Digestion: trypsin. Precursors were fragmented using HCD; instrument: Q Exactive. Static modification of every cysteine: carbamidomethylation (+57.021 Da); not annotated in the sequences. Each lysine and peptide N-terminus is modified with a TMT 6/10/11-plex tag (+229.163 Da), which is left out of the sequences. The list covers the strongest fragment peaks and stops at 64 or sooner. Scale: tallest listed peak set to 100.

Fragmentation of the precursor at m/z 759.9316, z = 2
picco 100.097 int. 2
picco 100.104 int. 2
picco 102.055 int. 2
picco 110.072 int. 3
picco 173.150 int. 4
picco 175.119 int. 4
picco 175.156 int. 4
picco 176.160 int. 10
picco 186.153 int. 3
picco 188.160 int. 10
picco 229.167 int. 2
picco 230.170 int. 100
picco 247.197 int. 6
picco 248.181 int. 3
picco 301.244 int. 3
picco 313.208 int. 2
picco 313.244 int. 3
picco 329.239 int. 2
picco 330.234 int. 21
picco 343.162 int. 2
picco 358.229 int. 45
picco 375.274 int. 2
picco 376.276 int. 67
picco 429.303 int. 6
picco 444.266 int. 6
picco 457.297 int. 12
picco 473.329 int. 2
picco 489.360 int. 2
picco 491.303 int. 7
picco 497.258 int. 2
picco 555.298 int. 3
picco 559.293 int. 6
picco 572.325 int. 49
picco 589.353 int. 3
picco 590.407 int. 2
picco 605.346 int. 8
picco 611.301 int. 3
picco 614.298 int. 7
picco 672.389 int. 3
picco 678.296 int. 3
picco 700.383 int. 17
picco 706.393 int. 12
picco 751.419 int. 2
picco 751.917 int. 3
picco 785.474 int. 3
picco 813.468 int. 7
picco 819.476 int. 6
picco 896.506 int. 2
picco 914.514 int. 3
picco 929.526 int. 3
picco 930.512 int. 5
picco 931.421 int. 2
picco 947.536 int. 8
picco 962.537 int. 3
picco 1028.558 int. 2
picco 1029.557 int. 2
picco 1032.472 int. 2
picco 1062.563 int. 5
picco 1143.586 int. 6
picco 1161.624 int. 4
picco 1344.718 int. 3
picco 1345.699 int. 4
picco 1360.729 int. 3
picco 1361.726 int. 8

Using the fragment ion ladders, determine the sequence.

Converting the precursor at m/z 759.9316 (2+) to neutral mass gives 1517.849 Da.

The y series is read from the C-terminus and starts from water plus a proton (19.018):
y1 376.276: +357.258 = K(+229.16)
y2 491.303: +115.027 = D
y3 605.346: +114.043 = N
y4 706.393: +101.047 = T
y5 819.476: +113.083 = L/I
y6 947.536: +128.060 = Q
y7 1062.563: +115.027 = D
y8 1161.624: +99.061 = V
The last y ion falls 357.23 short of MH+, which corresponds to Q with the terminal +229.16

b series, read from the N-terminus, starting from a proton (1.007):
b1 358.229: +357.222 = Q with the terminal +229.16
b2 457.297: +99.068 = V
b3 572.325: +115.028 = D
b4 700.383: +128.058 = Q
b5 813.468: +113.085 = L/I
b6 914.514: +101.046 = T
b7 1028.558: +114.044 = N
b8 1143.586: +115.028 = D
Interval from the last b ion to the full peptide (MH+ less H2O): 357.26 = K(+229.16)

Assigned peptide QVDQLTNDK, theoretical mass 1517.846 Da. The masses do not tell L from I, so that choice is not read from the ladders.

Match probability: 0.99
Annotated peaks: 230.170 is tag ion | 330.234 is a1 | 343.162 is int VDQ | 358.229 is b1 | 376.276 is y1 | 429.303 is a2 | 457.297 is b2 | 491.303 is y2 | 555.298 is b3-17 | 572.325 is b3 | 605.346 is y3 | 672.389 is a4 | 700.383 is b4 | 706.393 is y4 | 751.419 is precursor-17(2+) | 751.917 is precursor-17(2+) M+1 | 785.474 is a5 | 813.468 is b5 | 819.476 is y5 | 896.506 is b6-18 | 914.514 is b6 | 929.526 is y6-18 | 930.512 is y6-17 | 947.536 is y6 | 1028.558 is b7 | 1029.557 is b7 M+1 | 1062.563 is y7 | 1143.586 is b8 | 1161.624 is y8